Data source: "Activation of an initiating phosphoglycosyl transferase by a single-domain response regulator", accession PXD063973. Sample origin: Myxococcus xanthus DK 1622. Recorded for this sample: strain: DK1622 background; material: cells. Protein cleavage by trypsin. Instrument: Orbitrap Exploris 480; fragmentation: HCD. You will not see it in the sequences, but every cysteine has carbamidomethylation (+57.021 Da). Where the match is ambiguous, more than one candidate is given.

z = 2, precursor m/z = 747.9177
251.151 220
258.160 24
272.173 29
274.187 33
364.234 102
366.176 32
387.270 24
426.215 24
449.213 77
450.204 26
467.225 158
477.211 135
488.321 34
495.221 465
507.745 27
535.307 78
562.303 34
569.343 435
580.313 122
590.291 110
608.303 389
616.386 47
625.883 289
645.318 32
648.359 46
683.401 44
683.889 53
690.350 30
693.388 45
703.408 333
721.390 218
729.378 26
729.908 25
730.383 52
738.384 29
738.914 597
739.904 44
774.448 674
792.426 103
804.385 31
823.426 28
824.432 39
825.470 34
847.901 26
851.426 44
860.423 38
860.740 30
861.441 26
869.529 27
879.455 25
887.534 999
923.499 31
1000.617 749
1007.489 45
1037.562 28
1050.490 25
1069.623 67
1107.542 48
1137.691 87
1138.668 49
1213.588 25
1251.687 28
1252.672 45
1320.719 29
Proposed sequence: EDLHLLASQTLVR
Probability correct: 0.99
Mods: none
Molecular formula: C65H111N19O21
Theoretical neutral mass: 1493.8202 Da
Error: +0.4 ppm
Explained intensity: 82%
Cleavages seen: 12 of 12
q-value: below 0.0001
Observed mass: 1493.821 Da
Order not fixed by the main ion series: none
Ions assigned:
* 251.151 = LH internal
* 274.187 = y2
* 364.234 = LHL internal
* 366.176 = DLH internal
* 387.270 = y3
* 467.225 = a4
* 477.211 = b4-H2O
* 488.321 = y4
* 495.221 = b4
* 569.343 = y10^2+
* 580.313 = a5
* 590.291 = b5-H2O
* 608.303 = b5
* 616.386 = y5
* 625.883 = y11^2+
* 683.401 = y12^2+
* 703.408 = y6
* 721.390 = b6
* 738.914 = p-H2O^2+
* 774.448 = y7
* 792.426 = b7
* 861.441 = b8-H2O
* 869.529 = y8-H2O
* 879.455 = b8
* 887.534 = y8
* 1000.617 = y9
* 1320.719 = b12